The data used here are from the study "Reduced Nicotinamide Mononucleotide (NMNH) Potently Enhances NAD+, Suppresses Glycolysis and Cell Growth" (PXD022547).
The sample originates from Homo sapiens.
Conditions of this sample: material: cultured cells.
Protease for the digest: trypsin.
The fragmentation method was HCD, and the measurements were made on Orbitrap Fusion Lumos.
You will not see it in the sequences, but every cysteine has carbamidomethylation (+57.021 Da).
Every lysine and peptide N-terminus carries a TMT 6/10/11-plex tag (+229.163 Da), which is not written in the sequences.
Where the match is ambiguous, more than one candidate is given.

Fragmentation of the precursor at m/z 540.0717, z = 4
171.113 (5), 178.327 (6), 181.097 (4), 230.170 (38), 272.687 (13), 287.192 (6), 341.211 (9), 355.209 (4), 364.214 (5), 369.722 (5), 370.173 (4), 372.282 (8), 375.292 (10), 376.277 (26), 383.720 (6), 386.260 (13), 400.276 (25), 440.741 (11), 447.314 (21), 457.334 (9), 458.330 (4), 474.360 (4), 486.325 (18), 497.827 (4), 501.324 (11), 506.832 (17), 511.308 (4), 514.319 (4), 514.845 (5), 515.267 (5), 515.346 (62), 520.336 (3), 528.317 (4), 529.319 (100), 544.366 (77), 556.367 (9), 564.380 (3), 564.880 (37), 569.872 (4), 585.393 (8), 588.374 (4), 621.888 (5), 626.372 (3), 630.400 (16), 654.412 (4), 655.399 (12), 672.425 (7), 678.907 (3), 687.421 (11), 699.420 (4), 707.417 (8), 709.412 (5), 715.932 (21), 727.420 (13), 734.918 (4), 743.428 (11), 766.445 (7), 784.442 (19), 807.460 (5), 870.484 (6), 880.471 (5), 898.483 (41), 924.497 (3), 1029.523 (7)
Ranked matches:
* GIEPTGNMVKQPAK - 0.99
Modifications: only the fixed ones
Calculated monoisotopic mass: 2156.2596 Da
Mass error: -0.9 ppm
Bonds covered: 13 of 13
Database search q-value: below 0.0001
Source protein: Filamin-B (FLNB, O75369)
Protein positions: 263-276
Protein's organism: Homo sapiens
Precursor neutral mass: 2156.258 Da
Order not shown by the fragments: none
Peaks accounted for:
- 529.319: b3
- 544.366: y3
- 515.346: y5 2+
- 898.483: b7
- 230.170: whole tag
- 564.880: y6 2+
- 376.277: y1
- 400.276: b2
- 715.932: y9 2+
- 447.314: y2
- 784.442: b6
- 486.325: internal-KQ
- 506.832: y5-NH3 2+
- 630.400: y7 2+
- 727.420: b5
- 272.687: y3 2+
- 655.399: y4-NH3
- 501.324: a3
- 743.428: b10 2+
- 687.421: y8 2+
- 556.367: y6-NH3 2+
- 457.334: internal-VK
- 372.282: a2
- 585.393: internal-VKQ
- 707.417: y9-NH3 2+
- 1029.523: b8
- 672.425: y4
- 870.484: a7
- 287.192: b1
- 880.471: b7-H2O
- 807.460: b11 2+
- 621.888: y7-NH3 2+
- 709.412: b5-H2O
- 370.173: internal-PTGN
- 699.420: a5
- 654.412: y4-H2O
- 588.374: internal-MVK
- 734.918: b10-NH3 2+
- 458.330: internal-KQ-CO
- 511.308: y10 3+
- 626.372: b4
- 678.907: y8-NH3 2+